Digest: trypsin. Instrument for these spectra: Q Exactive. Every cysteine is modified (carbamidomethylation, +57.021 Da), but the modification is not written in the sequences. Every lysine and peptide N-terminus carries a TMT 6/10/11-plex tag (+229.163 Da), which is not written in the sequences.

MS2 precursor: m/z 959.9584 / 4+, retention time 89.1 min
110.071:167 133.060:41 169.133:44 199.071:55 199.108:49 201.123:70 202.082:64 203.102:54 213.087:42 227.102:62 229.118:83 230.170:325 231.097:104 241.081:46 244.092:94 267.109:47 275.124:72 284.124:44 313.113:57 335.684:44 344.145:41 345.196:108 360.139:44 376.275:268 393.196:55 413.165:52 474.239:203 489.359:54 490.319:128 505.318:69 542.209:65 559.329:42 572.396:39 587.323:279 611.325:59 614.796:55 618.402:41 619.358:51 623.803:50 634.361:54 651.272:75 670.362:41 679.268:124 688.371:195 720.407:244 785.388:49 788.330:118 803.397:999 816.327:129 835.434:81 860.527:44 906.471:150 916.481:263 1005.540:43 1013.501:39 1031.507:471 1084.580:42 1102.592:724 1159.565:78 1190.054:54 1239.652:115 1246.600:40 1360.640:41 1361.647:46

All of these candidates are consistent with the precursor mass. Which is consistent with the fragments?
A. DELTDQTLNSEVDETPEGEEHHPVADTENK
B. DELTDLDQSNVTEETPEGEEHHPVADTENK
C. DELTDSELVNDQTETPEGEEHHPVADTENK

B, sequence DELTDLDQSNVTEETPEGEEHHPVADTENK.

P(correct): 0.99
Fragment annotation:
* 110.071 = immonium H
* 199.108 = TP internal
* 201.123 = VT internal
* 202.082 = SN internal
* 203.102 = TE-CO internal
* 213.087 = TE-H2O internal
* 227.102 = PE internal
* 229.118 = DL internal
* 230.170 = cleaved tag
* 231.097 = TE internal
* 244.092 = DQ internal
* 267.109 = EH internal
* 275.124 = HH internal
* 284.124 = PEG internal
* 344.145 = DLD internal
* 345.196 = b1
* 360.139 = TEE internal
* 376.275 = y1
* 413.165 = PEGE internal
* 474.239 = b2
* 490.319 = y2
* 542.209 = PEGEE internal
* 559.329 = a3
* 587.323 = b3
* 611.325 = y9-H2O++
* 619.358 = y3
* 670.362 = b4-H2O
* 679.268 = PEGEEH internal
* 688.371 = b4
* 720.407 = y4
* 785.388 = b5-H2O
* 803.397 = b5
* 835.434 = y5
* 906.471 = y6
* 916.481 = b6
* 1005.540 = y7
* 1013.501 = b7-H2O
* 1031.507 = b7
* 1084.580 = y8-H2O
* 1102.592 = y8
* 1159.565 = b8
* 1239.652 = y9
* 1246.600 = b9
* 1360.640 = b10
* 1361.647 = b10 iso1